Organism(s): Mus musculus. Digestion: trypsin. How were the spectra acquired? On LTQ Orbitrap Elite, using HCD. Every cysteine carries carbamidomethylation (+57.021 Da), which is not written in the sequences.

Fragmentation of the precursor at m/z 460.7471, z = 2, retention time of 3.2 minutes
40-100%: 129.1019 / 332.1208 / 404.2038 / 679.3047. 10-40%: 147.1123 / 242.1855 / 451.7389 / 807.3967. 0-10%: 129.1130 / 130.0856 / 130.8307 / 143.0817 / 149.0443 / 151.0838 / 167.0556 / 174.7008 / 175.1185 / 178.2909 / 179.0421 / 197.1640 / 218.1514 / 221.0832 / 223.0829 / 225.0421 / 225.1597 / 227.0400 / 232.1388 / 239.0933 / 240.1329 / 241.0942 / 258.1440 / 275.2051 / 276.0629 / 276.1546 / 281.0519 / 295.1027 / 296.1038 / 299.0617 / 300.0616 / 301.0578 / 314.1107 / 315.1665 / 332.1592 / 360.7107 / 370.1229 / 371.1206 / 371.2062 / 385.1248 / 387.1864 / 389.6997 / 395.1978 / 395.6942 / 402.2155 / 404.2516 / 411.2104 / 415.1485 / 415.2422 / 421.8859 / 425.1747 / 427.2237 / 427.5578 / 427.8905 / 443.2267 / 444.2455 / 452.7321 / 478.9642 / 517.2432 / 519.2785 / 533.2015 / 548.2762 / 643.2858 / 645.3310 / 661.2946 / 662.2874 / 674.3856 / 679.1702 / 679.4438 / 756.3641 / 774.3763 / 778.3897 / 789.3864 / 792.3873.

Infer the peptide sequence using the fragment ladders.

Given a precursor m/z of 460.7471 and a charge of 2+, the neutral mass equals 919.480 Da.

The y series is read from the C-terminus and starts from water plus a proton (19.018):
y1 147.1123: +128.0945 = K
y2 276.1546: +129.0423 = E
y3 404.2516: +128.0970 = K
y4 519.2785: +115.0269 = D
y5 679.3047: +160.0262 = C(+57.02)
y6 807.3967: +128.0920 = K
What remains between the final y ion and the whole peptide (MH+)? 113.09 = L/I

The b series goes from the N-terminus, and its starting value is a proton (1.007):
b2 242.1855: +241.1782 = perhaps K + L/I (order unknown)
b3 402.2155: +160.0300 = C(+57.02)
b4 517.2432: +115.0277 = D
b5 645.3310: +128.0878 = K
b6 774.3763: +129.0453 = E
Subtracting water and the last b ion from MH+: 128.10 = K

The matching sequence is IKCDKEK, which has a calculated mass of 919.480 Da. The mass differences alone cannot distinguish L from I.

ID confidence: 0.99
Explained peaks: y1-H2O = 129.1019 | y1-NH3 = 130.0856 | y1 = 147.1123 | b2-NH3 = 225.1597 | b2 = 242.1855 | y2-H2O = 258.1440 | int. CD = 276.0629 | y2 = 276.1546 | y6-H2O^2 = 395.1978 | y6-NH3^2 = 395.6942 | b3 = 402.2155 | y6^2 = 404.2038 | y3 = 404.2516 | prec-H2O^2 = 451.7389 | b4 = 517.2432 | y4 = 519.2785 | int. CDKE = 533.2015 | b5 = 645.3310 | y5-H2O = 661.2946 | y5 = 679.3047 | b6-H2O = 756.3641 | b6 = 774.3763 | y6-H2O = 789.3864 | y6 = 807.3967